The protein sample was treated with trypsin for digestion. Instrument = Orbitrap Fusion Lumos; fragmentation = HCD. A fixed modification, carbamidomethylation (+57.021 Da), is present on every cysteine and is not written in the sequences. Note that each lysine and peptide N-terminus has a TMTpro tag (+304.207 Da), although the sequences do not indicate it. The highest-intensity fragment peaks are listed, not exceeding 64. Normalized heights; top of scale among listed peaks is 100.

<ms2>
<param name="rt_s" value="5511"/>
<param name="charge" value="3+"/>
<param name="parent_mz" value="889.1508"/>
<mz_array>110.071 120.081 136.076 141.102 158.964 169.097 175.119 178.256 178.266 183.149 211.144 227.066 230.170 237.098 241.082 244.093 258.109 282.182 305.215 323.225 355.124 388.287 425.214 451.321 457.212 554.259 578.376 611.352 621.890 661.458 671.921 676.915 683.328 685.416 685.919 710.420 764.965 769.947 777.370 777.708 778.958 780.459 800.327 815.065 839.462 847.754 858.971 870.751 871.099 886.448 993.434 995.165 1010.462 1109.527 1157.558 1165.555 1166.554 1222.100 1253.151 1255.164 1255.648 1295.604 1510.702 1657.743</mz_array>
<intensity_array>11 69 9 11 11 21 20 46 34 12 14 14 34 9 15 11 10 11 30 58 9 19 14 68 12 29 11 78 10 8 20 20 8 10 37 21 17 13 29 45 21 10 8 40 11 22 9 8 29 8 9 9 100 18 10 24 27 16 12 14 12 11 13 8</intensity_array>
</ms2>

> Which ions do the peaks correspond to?
120.08 immonium F
136.08 immonium Y
175.12 y1
305.22 cleaved tag
425.21 y3
457.21 y7++
554.26 y4
578.38 b5++
621.89 b6++
676.92 b7-H2O++
685.92 b7++
769.95 b8-H2O++
778.96 b8++
800.33 y6
993.43 y8-NH3
1010.46 y8
1109.53 y9
1295.60 y10
1510.70 y12

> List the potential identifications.
GKITFSQWVPLMDESYR, 99%